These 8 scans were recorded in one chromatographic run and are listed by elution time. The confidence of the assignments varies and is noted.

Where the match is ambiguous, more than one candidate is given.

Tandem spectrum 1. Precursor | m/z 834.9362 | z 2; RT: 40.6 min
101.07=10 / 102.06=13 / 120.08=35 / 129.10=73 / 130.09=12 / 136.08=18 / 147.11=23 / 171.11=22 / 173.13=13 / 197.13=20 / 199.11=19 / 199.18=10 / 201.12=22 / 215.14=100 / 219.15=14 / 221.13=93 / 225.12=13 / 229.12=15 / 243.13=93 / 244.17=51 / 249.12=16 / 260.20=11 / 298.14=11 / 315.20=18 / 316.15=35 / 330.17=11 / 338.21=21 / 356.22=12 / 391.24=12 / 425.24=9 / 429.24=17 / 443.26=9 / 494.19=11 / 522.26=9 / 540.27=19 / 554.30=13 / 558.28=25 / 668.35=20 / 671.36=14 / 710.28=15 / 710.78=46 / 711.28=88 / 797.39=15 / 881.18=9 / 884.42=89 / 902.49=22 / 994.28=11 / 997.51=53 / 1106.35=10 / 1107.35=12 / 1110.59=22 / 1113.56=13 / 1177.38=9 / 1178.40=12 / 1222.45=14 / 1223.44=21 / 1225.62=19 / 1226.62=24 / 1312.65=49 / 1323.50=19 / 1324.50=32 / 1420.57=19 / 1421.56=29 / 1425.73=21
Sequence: EIISDLISENYMIK picked at isotope +1 [99%]
Explained intensity: 57%; Bonds covered: 12 of 13
What each peak is: 102.06 -> a1, 129.10 -> y1-H2O, 130.09 -> y1-NH3, 136.08 -> Imm-Y, 147.11 -> y1, 173.13 -> int. IS-CO, 201.12 -> int. IS, 215.14 -> a2, 225.12 -> b2-H2O, 229.12 -> int. DL, 243.13 -> b2, 260.20 -> y2, 298.14 -> int. ISD-H2O, 316.15 -> int. ISD, 330.17 -> int. ISE, 338.21 -> b3-H2O, 356.22 -> b3, 391.24 -> y3, 425.24 -> b4-H2O, 429.24 -> int. IISD, 494.19 -> int. SENY, 540.27 -> b5-H2O, 554.30 -> y4, 558.28 -> b5, 668.35 -> y5, 671.36 -> b6, 797.39 -> y6, 884.42 -> y7, 997.51 -> y8, 1110.59 -> y9, 1225.62 -> y10, 1226.62 -> y10 M+1, 1312.65 -> y11, 1425.73 -> y12

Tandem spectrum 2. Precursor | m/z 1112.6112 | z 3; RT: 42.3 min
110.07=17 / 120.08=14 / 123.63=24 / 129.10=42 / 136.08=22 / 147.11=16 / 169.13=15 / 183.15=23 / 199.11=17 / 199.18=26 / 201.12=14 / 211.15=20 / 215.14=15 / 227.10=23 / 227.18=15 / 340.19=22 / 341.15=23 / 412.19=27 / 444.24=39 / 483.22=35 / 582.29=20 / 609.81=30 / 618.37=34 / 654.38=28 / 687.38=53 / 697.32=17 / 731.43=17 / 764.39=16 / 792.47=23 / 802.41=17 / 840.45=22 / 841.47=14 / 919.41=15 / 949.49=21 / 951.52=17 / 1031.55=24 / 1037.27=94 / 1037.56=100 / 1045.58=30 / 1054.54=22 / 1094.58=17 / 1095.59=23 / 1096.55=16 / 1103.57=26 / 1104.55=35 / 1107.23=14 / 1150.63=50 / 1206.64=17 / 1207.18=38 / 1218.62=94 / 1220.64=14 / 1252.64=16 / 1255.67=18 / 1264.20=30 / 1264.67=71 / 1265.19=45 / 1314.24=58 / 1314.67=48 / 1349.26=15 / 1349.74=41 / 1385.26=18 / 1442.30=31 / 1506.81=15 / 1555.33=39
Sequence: ILPENAAVDIN[Deamidated]GNITTDPDKALAGSILPFGGIK [70%]; or something else [30%]
What each peak is: 120.08 -> Imm-F, 129.10 -> y1-H2O, 147.11 -> y1, 199.18 -> a2, 227.18 -> b2, 340.19 -> int. LPE, 341.15 -> int. PEN, 412.19 -> int. PENA, 582.29 -> int. PENAAV, 618.37 -> y6, 731.43 -> y7, 792.47 -> y16++, 841.47 -> y17-NH3++, 1150.63 -> y23++, 1207.18 -> y24++, 1255.67 -> y25-H2O++, 1264.67 -> y25++, 1349.74 -> y27++, 1385.26 -> y28++, 1442.30 -> y29++, 1506.81 -> y30++, 1555.33 -> y31++

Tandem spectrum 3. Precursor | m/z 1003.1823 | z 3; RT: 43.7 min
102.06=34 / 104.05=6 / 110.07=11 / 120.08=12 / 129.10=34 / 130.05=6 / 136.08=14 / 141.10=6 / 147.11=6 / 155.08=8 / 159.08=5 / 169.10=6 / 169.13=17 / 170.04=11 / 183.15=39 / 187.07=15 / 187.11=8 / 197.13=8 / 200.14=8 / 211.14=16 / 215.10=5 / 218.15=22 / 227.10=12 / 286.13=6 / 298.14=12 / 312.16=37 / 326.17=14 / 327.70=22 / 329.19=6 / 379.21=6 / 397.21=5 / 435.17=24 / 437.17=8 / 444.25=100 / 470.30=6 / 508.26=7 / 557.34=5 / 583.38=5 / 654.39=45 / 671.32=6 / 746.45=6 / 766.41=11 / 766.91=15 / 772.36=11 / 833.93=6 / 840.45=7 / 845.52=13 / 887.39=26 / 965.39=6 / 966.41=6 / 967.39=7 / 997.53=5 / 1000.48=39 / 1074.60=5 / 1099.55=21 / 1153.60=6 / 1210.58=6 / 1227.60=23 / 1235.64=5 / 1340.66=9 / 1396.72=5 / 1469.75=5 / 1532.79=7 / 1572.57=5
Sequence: LKDILYVGQSEYQEIQVLDTYEFGR picked at isotope +1 [50%]; or LKDIIYVGQSEYQEIQVLDTYEFGR picked at isotope +1 [50%]
These differ only by I and L, which have the same mass.
What each peak is, assuming the first: 102.06 -> Imm-E, 120.08 -> Imm-F, 136.08 -> Imm-Y, 379.21 -> y3, 470.30 -> b4, 508.26 -> y4, 583.38 -> b5, 671.32 -> y5, 746.45 -> b6, 772.36 -> y6, 833.93 -> b14++, 845.52 -> b7, 887.39 -> y7, 1000.48 -> y8, 1099.55 -> y9, 1210.58 -> y10-NH3, 1227.60 -> y10, 1469.75 -> y12

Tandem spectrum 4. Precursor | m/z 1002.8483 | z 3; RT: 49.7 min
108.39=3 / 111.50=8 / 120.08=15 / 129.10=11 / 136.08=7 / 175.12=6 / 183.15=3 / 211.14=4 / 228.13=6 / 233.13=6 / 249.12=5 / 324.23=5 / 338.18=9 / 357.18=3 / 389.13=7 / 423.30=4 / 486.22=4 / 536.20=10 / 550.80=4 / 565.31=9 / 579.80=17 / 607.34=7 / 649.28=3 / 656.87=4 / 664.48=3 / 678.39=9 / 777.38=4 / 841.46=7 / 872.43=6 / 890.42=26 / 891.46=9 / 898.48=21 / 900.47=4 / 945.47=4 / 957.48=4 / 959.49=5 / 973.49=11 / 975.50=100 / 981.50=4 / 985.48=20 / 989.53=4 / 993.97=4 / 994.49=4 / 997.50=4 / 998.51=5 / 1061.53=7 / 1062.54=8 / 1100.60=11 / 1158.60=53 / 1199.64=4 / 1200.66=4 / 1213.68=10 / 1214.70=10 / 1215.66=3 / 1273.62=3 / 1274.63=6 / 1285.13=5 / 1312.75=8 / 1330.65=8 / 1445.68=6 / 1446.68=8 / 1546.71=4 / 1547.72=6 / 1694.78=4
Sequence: LNEEYKLPILVFTDGDPYGYLNIYR picked at isotope +1 [99%]
Explained intensity: 54%; Bonds covered: 20 of 24
What each peak is: 120.08 -> Imm-F, 136.08 -> Imm-Y, 175.12 -> y1, 183.15 -> int. LP-CO, 211.14 -> int. LP, 228.13 -> b2, 249.12 -> int. FT, 324.23 -> int. LPI, 338.18 -> y2, 357.18 -> b3, 389.13 -> int. TDGD, 423.30 -> int. PILV, 486.22 -> b4, 536.20 -> int. NEEY, 550.80 -> b9++, 565.31 -> y4, 579.80 -> y9++, 607.34 -> b10++, 649.28 -> b5, 656.87 -> b11++, 678.39 -> y5, 777.38 -> b6, 841.46 -> y6, 898.48 -> y7, 1061.53 -> y8, 1062.54 -> y8 M+1, 1100.60 -> b9, 1158.60 -> y9, 1213.68 -> b10, 1214.70 -> b10 M+1, 1273.62 -> y10, 1312.75 -> b11, 1330.65 -> y11, 1445.68 -> y12, 1446.68 -> y12 M+1, 1546.71 -> y13, 1547.72 -> y13 M+1

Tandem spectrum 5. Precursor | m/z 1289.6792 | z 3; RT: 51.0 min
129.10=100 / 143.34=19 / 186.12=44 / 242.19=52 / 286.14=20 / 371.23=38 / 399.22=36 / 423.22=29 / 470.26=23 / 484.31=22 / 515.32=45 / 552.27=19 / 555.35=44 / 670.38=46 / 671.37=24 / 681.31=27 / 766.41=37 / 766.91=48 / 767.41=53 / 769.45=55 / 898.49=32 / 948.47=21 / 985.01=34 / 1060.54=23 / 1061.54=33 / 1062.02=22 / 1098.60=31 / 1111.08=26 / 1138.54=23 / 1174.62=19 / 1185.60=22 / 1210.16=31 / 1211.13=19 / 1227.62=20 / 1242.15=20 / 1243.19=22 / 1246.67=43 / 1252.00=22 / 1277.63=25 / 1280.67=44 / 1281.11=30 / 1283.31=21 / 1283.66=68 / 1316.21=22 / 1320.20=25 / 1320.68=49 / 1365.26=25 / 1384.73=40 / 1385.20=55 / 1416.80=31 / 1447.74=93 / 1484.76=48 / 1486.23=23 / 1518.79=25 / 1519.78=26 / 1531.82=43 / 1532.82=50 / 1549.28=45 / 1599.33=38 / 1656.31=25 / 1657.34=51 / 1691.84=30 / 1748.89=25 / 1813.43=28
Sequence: LKELADVESIEGVISSLDGTKYAPIVTENLEEFEK picked at isotope +1 [99%]
Explained intensity: 47%; Bonds covered: 17 of 34
What each peak is: 129.10 -> y1-H2O, 242.19 -> b2, 286.14 -> int. ADV, 371.23 -> b3, 399.22 -> int. LADV, 423.22 -> y3, 484.31 -> b4, 552.27 -> y4, 555.35 -> b5, 670.38 -> b6, 681.31 -> y5, 769.45 -> b7, 898.49 -> b8, 1098.60 -> b10, 1138.54 -> y9, 1174.62 -> b22++, 1185.60 -> y21++, 1210.16 -> b23++, 1242.15 -> y22++, 1283.31 -> prec-H2O+++, 1283.66 -> prec-NH3+++, 1320.20 -> y24++, 1447.74 -> y12, 1484.76 -> y27++, 1518.79 -> y13, 1549.28 -> y28++, 1656.31 -> y30++, 1691.84 -> y31++

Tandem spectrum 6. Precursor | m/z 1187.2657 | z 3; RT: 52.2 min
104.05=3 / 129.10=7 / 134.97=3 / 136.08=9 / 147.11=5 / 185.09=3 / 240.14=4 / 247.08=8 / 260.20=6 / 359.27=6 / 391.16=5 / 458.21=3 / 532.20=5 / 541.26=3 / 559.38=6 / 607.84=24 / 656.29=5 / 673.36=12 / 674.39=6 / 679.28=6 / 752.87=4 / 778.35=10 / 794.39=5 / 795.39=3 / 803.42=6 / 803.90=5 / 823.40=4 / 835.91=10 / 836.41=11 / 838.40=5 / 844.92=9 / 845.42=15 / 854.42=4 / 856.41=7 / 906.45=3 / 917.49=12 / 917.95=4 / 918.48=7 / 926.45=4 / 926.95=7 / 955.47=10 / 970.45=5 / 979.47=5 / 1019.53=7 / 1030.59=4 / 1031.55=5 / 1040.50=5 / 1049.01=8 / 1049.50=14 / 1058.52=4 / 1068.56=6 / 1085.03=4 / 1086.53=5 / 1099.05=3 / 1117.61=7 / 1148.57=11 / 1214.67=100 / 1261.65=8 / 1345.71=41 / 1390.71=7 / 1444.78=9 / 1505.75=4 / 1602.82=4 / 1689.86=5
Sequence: MDIGDFVKLELENTTYSGTVMPSLNEDTVVIK picked at isotope +1 [95%]
Explained intensity: 74%; Bonds covered: 21 of 31
What each peak is: 104.05 -> Imm-M, 129.10 -> y1-H2O, 136.08 -> Imm-Y, 147.11 -> y1, 185.09 -> int. PS, 247.08 -> b2, 260.20 -> y2, 359.27 -> y3, 532.20 -> b5, 559.38 -> y5, 607.84 -> y11++, 656.29 -> int. PSLNED, 673.36 -> y12++, 679.28 -> b6, 752.87 -> b13++, 778.35 -> b7, 794.39 -> b14-H2O++, 844.92 -> b15-H2O++, 845.42 -> b15-NH3++, 906.45 -> b8, 917.49 -> y8, 926.45 -> b16-H2O++, 926.95 -> b16-NH3++, 970.45 -> b17-NH3++, 1019.53 -> b9, 1030.59 -> y9, 1049.01 -> b19-H2O++, 1049.50 -> b19-NH3++, 1085.03 -> y20++, 1117.61 -> y10, 1148.57 -> b10, 1214.67 -> y11, 1261.65 -> b11, 1345.71 -> y12, 1390.71 -> b12, 1444.78 -> y13, 1689.86 -> y16

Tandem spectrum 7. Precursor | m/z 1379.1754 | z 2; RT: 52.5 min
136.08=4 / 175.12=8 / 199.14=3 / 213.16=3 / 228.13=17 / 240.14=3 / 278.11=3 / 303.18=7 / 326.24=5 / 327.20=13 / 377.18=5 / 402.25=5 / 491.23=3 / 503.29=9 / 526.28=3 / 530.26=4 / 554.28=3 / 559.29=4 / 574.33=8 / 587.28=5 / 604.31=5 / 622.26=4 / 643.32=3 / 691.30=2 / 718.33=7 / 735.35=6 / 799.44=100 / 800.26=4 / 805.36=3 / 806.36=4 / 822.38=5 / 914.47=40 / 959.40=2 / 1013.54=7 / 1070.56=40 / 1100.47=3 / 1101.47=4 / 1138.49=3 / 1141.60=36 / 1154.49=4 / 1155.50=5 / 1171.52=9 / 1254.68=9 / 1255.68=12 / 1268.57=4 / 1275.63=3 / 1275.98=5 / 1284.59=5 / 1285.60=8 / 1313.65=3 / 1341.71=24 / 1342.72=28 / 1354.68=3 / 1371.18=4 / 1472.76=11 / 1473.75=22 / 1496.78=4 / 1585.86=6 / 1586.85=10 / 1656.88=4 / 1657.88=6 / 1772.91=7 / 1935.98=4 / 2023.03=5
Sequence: INVYNMSYDALMSLAGVDPQATVQR picked at isotope +1 [99%]
Explained intensity: 85%; Bonds covered: 20 of 24
What each peak is: 136.08 -> Imm-Y, 175.12 -> y1, 228.13 -> b2, 278.11 -> int. YN, 303.18 -> y2, 327.20 -> b3, 377.18 -> int. NVY, 402.25 -> y3, 491.23 -> int. NVYN, 503.29 -> y4, 574.33 -> y5, 587.28 -> b5-NH3, 604.31 -> b5, 718.33 -> b6-NH3, 735.35 -> b6, 799.44 -> y7, 805.36 -> b7-NH3, 806.36 -> b7-NH3 M+1, 822.38 -> b7, 914.47 -> y8, 1013.54 -> y9, 1070.56 -> y10, 1100.47 -> b9, 1101.47 -> b9 M+1, 1141.60 -> y11, 1154.49 -> b10-NH3, 1155.50 -> b10-NH3 M+1, 1171.52 -> b10, 1254.68 -> y12, 1255.68 -> y12 M+1, 1284.59 -> b11, 1285.60 -> b11 M+1, 1341.71 -> y13, 1342.72 -> y13 M+1, 1472.76 -> y14, 1473.75 -> y14 M+1, 1585.86 -> y15, 1586.85 -> y15 M+1, 1656.88 -> y16, 1657.88 -> y16 M+1

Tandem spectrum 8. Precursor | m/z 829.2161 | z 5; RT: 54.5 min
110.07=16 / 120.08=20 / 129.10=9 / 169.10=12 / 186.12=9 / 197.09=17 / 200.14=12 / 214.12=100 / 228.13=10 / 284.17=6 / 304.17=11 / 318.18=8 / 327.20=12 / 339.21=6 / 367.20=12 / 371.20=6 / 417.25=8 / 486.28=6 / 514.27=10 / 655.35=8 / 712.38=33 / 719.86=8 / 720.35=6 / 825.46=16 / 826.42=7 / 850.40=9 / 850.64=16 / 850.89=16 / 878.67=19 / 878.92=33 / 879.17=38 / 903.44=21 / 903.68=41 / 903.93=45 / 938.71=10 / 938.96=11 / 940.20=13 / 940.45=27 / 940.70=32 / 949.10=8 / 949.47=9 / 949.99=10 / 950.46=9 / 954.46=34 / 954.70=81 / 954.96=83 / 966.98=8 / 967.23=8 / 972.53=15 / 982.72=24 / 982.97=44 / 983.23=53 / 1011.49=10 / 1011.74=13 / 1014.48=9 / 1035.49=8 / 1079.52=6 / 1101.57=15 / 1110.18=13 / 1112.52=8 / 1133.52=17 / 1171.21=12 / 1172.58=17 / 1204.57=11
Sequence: VNLGFVIAEFNRDLTFM[Oxidation]MEKMAEEHAEFLGANVSHK picked at isotope +1 [60%]; or VNLGFVIAEFNRDLTFMM[Oxidation]EKMAEEHAEFLGANVSHK picked at isotope +1 [15%]; or VNLGFVIAEFNRDLTFMMEKM[Oxidation]AEEHAEFLGANVSHK picked at isotope +1 [5%]; or something else [20%]
The doubt is over which residue is modified.
What each peak is, assuming the first: 110.07 -> Imm-H, 120.08 -> Imm-F, 129.10 -> y1-H2O, 186.12 -> a2, 197.09 -> b2-NH3, 214.12 -> b2, 284.17 -> y2, 304.17 -> int. GFV, 318.18 -> int. LGF, 327.20 -> b3, 367.20 -> b4-NH3, 371.20 -> y3, 417.25 -> int. LGFV, 514.27 -> b5-NH3, 655.35 -> y6, 712.38 -> y7, 719.86 -> y13++, 825.46 -> y8, 940.45 -> y17-H2O++, 949.47 -> y17++, 972.53 -> y9, 1079.52 -> y19++, 1101.57 -> y10, 1133.52 -> y29+++, 1171.21 -> y30+++

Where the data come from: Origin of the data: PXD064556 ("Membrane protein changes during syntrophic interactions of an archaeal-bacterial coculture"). The study's record names Nitratidesulfovibrio vulgaris str. Hildenborough and Methanococcus maripaludis S2. The sample: treatment: monoculture; material: whole cells; medium: CCMA medium, anaerobic, 37 °C; time: stationary phase. Digested with trypsin. The instrument was Orbitrap Exploris 480, and the fragmentation method was HCD.